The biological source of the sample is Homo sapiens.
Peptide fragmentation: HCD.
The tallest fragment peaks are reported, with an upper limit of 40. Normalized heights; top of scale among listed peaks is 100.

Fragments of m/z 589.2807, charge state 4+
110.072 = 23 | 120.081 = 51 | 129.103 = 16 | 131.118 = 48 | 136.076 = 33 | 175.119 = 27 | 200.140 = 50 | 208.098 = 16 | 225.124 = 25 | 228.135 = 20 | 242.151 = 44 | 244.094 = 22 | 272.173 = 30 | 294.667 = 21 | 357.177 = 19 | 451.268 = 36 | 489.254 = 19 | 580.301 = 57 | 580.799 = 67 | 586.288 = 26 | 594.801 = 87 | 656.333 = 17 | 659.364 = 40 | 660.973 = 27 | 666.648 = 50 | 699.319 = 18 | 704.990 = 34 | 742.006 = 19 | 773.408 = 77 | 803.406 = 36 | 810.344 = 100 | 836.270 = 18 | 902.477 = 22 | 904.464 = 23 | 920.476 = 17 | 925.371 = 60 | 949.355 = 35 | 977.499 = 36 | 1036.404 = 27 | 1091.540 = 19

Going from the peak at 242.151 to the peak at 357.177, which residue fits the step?
The gap amounts to 115.026; the matching residue is aspartate (D) at residue mass 115.027.

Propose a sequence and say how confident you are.
1. LQDPDRYYDPNGFNAHYLR - 99%

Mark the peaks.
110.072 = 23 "imm(H)" | 120.081 = 51 "imm(F)" | 129.103 = 16 "?" | 131.118 = 48 "?" | 136.076 = 33 "imm(Y)" | 175.119 = 27 "y1" | 200.140 = 50 "?" | 208.098 = 16 "?" | 225.124 = 25 "b2-NH3" | 228.135 = 20 "?" | 242.151 = 44 "b2" | 244.094 = 22 "int QD" | 272.173 = 30 "?" | 294.667 = 21 "y4 2+" | 357.177 = 19 "b3" | 451.268 = 36 "y3" | 489.254 = 19 "y8 2+" | 580.301 = 57 "?" | 580.799 = 67 "?" | 586.288 = 26 "y10-NH3 2+" | 594.801 = 87 "y10 2+" | 656.333 = 17 "?" | 659.364 = 40 "y5" | 660.973 = 27 "?" | 666.648 = 50 "y16 3+" | 699.319 = 18 "?" | 704.990 = 34 "y17 3+" | 742.006 = 19 "?" | 773.408 = 77 "y6" | 803.406 = 36 "?" | 810.344 = 100 "int PDRYYD" | 836.270 = 18 "?" | 902.477 = 22 "?" | 904.464 = 23 "?" | 920.476 = 17 "y7" | 925.371 = 60 "?" | 949.355 = 35 "?" | 977.499 = 36 "y8" | 1036.404 = 27 "?" | 1091.540 = 19 "y9"

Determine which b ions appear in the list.
b2 and b3.